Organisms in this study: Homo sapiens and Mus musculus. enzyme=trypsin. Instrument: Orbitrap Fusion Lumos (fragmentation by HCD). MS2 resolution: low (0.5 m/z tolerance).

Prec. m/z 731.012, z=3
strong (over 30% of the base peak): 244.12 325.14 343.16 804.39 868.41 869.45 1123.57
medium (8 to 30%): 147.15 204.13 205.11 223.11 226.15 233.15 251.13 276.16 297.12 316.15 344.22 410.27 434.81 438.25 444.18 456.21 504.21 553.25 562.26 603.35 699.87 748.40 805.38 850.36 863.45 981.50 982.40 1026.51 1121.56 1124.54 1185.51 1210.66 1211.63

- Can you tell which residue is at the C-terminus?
  K = lysine.

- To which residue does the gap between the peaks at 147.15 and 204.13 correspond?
  The residue matching the gap of 56.98 is glycine (G), residue mass 57.02.

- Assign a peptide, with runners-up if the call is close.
  #1 ENVIFFQQGM[+15.9949]LPAM[+15.9949]SFDGK	99%

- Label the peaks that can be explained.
  y1+ at 147.15 | y2+ at 204.13 | b2-H2O+ at 226.15 | b2+ at 244.12 | b3-H2O+ at 325.14 | b3+ at 343.16 | y8++ at 434.81 | b4-H2O+ at 438.25 | b4+ at 456.21 | y5+ at 553.25 | b5+ at 603.35 | y8-H2O+ at 850.36 | b15++ at 863.45 | y8+ at 868.41 | y8+ M+1 at 869.45 | y9+ at 981.50 | y9+ M+1 at 982.40 | y11+ at 1185.51 | b10+ at 1210.66 | b10+ M+1 at 1211.63

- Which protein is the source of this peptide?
  UDP-N-acetylhexosamine pyrophosphorylase (UAP1, Q16222, Homo sapiens), residues 189 to 207.

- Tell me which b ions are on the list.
  b2, b3, b4, b5, b10 and b15.

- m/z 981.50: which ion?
  mz=981.50; ion=y9+; description=the last 9 residues (LPAMSFDGK), charge 1+